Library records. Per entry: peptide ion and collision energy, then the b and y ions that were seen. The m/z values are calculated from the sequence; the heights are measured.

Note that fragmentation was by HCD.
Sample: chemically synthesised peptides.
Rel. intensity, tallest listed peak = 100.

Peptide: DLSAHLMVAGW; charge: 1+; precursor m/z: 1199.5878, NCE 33
205.097, 5 y1; 229.118, 3 b2; 316.150, 3 b3; 524.246, 85 b5; 637.330, 100 b6
768.371, 66 b7; 813.408, 6 y7; 867.439, 34 b8; 938.476, 13 b9; 995.498, 4 b10

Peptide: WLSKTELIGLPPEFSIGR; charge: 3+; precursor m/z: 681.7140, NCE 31
175.119, 1 y1; 232.140, 1 y2; 300.171, 3 b2; 345.224, 1 y3; 387.203, 1 b3
403.214, 17 y7^2; 429.740, 1 b7^2; 432.257, 2 y4; 451.740, 100 y8^2; 486.282, 1 b8^2
514.792, 2 b9^2; 515.298, 2 b4; 571.334, 1 b10^2; 579.325, 8 y5; 616.345, 1 b5
708.367, 5 y6; 745.388, 2 b6; 805.420, 33 y7; 858.472, 6 b7; 872.486, 1 y16^2
902.473, 57 y8; 971.556, 2 b8; 1015.557, 1 y9; 1028.578, 16 b9; 1072.579, 5 y10
1141.662, 9 b10

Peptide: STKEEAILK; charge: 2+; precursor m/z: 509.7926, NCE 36
147.113, 100 y1; 189.087, 12 b2; 260.197, 72 y2; 288.137, 3 b5^2; 317.182, 3 b3
373.281, 12 y3; 415.753, 25 y7^2; 444.318, 13 y4; 446.225, 13 b4; 466.277, 9 y8^2
573.361, 18 y5; 575.267, 16 b5; 646.304, 49 b6; 702.403, 44 y6; 759.388, 30 b7
830.498, 23 y7

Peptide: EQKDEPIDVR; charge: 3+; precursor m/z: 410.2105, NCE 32
175.119, 18 y1; 195.111, 2 y3^2; 258.108, 1 b2; 274.187, 100 y2; 300.179, 8 y5^2
315.640, 1 b5^2; 364.167, 1 b6^2; 386.203, 1 b3; 389.214, 56 y3; 486.261, 1 y8^2
501.230, 2 b4; 502.298, 16 y4; 599.351, 13 y5; 630.273, 3 b5; 727.326, 1 b6
728.394, 1 y6; 843.421, 2 y7

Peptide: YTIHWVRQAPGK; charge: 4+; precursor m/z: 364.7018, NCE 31
147.113, 33 y1; 151.097, 2 y3^2; 204.134, 18 y2; 265.118, 4 b2; 301.187, 46 y3
328.696, 6 y6^2; 360.202, 77 y9^3; 362.194, 3 b8^3; 372.224, 5 y4; 378.230, 22 y7^2
397.896, 11 y10^3; 431.579, 9 y11^3; 437.232, 3 b11^3; 471.269, 70 y8^2; 478.759, 2 b7^2
500.283, 2 y5; 515.261, 2 b4; 539.799, 100 y9^2; 542.788, 4 b8^2; 578.307, 2 b9^2
596.341, 4 y10^2; 656.384, 10 y6; 755.452, 27 y7; 941.532, 24 y8

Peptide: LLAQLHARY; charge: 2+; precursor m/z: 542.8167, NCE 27
182.081, 7 y1; 227.175, 54 b2; 273.643, 2 y4^2; 298.213, 11 b3; 330.185, 3 y5^2
338.182, 10 y2; 394.214, 11 y6^2; 409.219, 23 y3; 426.271, 15 b4; 429.733, 100 y7^2
452.280, 18 b8^2; 486.275, 49 y8^2; 539.355, 6 b5; 546.278, 52 y4; 659.362, 33 y5
676.414, 6 b6; 747.451, 3 b7; 787.421, 25 y6; 858.458, 68 y7; 971.542, 5 y8

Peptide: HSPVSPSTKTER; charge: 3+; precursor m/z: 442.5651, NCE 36
175.119, 60 y1; 225.098, 100 b2; 405.209, 66 y3; 409.722, 42 y7^2; 421.219, 20 b4
453.238, 14 y8^2; 508.251, 14 b5; 533.304, 45 y4; 634.352, 61 y5; 721.384, 63 y6
818.437, 93 y7; 905.469, 85 y8; 1004.537, 14 y9

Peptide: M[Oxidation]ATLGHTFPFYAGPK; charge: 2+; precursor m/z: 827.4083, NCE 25
147.113, 3 y1; 219.080, 38 b2; 244.166, 33 y2; 301.187, 40 y3; 320.127, 26 b3
372.224, 21 y4; 433.212, 10 b4; 490.233, 10 b5; 535.287, 17 y5; 582.795, 32 y10^2
611.306, 25 y11^2; 627.292, 40 b6; 667.848, 33 y12^2; 705.829, 3 b13^2; 718.372, 68 y13^2
728.340, 28 b7; 753.891, 14 y14^2; 779.409, 71 y7; 875.408, 21 b8; 926.477, 55 y8
1027.525, 85 y9; 1119.529, 5 b10; 1164.584, 50 y10; 1221.605, 100 y11; 1282.593, 10 b11
1334.689, 29 y12; 1353.630, 21 b12; 1410.651, 18 b13; 1435.737, 8 y13

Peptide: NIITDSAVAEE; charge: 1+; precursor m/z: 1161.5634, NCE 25
228.134, 37 b2; 341.218, 41 b3; 348.140, 5 y3; 442.266, 19 b4; 447.209, 8 y4
518.246, 3 y5; 557.293, 20 b5; 605.278, 7 y6; 644.325, 29 b6; 715.362, 85 b7
720.305, 2 y7; 814.430, 100 b8; 821.352, 12 y8; 885.468, 52 b9; 934.436, 7 y9
1014.510, 23 b10

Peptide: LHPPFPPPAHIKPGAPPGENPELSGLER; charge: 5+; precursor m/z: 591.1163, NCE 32
175.119, 16 y1; 251.150, 100 b2; 281.153, 3 y5^2; 304.162, 6 y2; 337.695, 3 y6^2
345.192, 4 b6^2; 348.203, 4 b3; 393.719, 3 b7^2; 417.246, 7 y3; 442.245, 5 b8^2
445.256, 3 b4; 450.743, 22 y8^2; 474.267, 34 y4; 477.763, 3 b9^2; 546.293, 3 b10^2
552.312, 2 b16^3; 561.299, 87 y5; 592.324, 21 b5; 602.835, 2 b11^2; 603.670, 2 b18^3
646.684, 8 b19^3; 674.383, 75 y6; 684.699, 9 b20^3; 697.849, 2 y13^2; 779.438, 3 b15^2
786.430, 5 b7; 803.426, 11 y7; 883.471, 2 b26^3; 900.479, 9 y8; 954.520, 4 b9
969.523, 3 b19^2; 1014.521, 6 y9; 1026.544, 3 b20^2

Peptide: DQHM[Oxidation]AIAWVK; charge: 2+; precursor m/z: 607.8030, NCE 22
147.113, 31 y1; 246.181, 30 y2; 381.152, 16 b3; 485.216, 20 b8^2; 486.260, 100 y8^2
550.289, 52 y9^2; 687.419, 23 y6; 712.308, 18 b6; 834.454, 25 y7; 969.425, 26 b8
1068.493, 25 b9